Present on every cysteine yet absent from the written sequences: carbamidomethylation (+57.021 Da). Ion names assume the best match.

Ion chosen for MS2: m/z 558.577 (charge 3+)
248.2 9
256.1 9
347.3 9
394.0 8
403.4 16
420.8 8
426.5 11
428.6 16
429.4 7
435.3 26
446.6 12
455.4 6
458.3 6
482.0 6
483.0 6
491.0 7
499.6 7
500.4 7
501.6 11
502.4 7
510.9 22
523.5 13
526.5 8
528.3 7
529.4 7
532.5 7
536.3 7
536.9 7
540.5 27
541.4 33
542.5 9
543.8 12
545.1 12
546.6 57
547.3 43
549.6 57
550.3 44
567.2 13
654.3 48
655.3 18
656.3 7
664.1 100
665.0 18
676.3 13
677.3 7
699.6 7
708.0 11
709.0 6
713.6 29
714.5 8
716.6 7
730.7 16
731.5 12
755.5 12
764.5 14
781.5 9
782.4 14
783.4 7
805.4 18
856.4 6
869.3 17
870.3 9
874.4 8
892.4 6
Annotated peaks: 403.4 b7^2, 435.3 y7^2, 446.6 b8^2, 458.3 b4, 499.6 y8^2, 510.9 b9^2, 528.3 b5-NH3, 567.2 y4, 654.3 y5, 655.3 y5 13C, 676.3 b6, 677.3 b6 13C, 708.0 y12-H2O^2, 755.5 b13-H2O^2, 764.5 b13^2, 782.4 y6, 783.4 y6 13C, 805.4 b7, 869.3 y7, 870.3 y7 13C, 874.4 b8-H2O, 892.4 b8
Candidate: IKDTSMESQSCMEK (very high)
Theoretical neutral mass: 1672.7106 Da
Cleavages seen: 7 of 13
Measured neutral mass: 1672.709 Da
Residues whose order the peaks leave open: I1-T4, S5-M6, C11-E13

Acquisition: Biological source: Magallana gigas. Conditions of this sample: material: gill mitochondria; extract: phosphoprotein-enriched mitochondrial proteins. The enzyme used for digestion was trypsin. How were the ions fragmented? By CID. MS2 resolution: low (0.5 m/z tolerance).